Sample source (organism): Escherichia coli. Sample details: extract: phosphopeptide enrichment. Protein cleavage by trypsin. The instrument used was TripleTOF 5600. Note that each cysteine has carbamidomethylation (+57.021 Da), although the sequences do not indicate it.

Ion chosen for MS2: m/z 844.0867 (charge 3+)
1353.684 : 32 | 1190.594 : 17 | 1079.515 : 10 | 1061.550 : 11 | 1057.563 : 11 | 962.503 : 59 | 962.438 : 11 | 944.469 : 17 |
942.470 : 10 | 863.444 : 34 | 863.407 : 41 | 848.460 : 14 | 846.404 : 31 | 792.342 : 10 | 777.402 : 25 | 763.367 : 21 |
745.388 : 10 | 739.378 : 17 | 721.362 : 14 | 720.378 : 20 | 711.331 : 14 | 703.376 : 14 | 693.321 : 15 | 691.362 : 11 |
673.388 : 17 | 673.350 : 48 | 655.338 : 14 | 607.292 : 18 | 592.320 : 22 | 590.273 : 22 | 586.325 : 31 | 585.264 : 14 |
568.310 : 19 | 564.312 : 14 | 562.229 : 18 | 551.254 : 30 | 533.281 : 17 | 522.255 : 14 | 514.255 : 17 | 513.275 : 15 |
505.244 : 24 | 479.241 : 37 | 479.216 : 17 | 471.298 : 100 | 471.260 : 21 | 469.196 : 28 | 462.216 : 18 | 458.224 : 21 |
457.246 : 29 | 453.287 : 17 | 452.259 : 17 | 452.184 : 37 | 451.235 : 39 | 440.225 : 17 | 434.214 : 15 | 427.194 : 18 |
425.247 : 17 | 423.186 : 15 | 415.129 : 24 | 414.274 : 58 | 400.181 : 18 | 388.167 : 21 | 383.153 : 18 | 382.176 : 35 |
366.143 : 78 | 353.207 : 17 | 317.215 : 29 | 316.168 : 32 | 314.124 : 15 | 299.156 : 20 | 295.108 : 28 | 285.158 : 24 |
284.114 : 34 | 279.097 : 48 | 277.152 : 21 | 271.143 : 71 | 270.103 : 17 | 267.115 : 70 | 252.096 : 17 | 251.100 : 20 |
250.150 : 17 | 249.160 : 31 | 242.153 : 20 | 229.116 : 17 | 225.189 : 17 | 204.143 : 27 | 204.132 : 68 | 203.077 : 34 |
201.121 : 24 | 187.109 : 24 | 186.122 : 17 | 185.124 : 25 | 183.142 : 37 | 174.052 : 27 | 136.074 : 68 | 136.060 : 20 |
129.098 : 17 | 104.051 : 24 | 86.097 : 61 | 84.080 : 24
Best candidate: LAMYIQGVDSVYDLVW(kyn)SDGPLGK
Assignment confidence: 0.90
Could also be: -
Modified residues: oxidation to kynurenine on W16; Elemental formula: C115H176N26O36S; Calculated monoisotopic mass: 2529.2461 Da; Precursor mass error: -3.1 ppm; Explained intensity: 36%; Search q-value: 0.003; Species: Escherichia coli; Measured neutral mass: 2529.238 Da
Fragment matches: 471.298 -> y5, 204.132 -> y2, 136.074 -> immonium Y, 86.097 -> immonium L/I, 962.503 -> y9, 414.274 -> y4, 673.350 -> y7, 479.241 -> b4, 863.444 -> y8, 1353.684 -> y12, 316.168 -> b3, 586.325 -> y6, 846.404 -> y8-NH3, 317.215 -> y3, 777.402 -> b7, 187.109 -> y2-NH3, 84.080 -> immonium K-NH3, 104.051 -> immonium M, 285.158 -> QGV internal, 592.320 -> b5, 720.378 -> b6, 568.310 -> y6-H2O, 944.469 -> y9-H2O, 1190.594 -> y11, 655.338 -> y7-H2O, 1057.563 -> y10-H2O